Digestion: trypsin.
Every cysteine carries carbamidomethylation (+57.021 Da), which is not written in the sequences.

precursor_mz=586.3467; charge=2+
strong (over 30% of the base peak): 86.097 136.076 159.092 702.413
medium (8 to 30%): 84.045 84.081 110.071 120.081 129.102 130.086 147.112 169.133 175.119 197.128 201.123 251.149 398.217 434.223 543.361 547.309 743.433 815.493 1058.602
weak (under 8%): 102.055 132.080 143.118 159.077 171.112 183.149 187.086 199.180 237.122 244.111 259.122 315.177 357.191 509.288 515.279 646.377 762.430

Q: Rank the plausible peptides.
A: IGWLDTVVIR
Certainty: 99%

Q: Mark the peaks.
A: Imm-L/I 86.097, a_2 143.118, Imm-W 159.092, b_2 171.112, y_1 175.119, internal TV 201.123, b_3 357.191, y_6 702.413, y_7 815.493, y_9 1058.602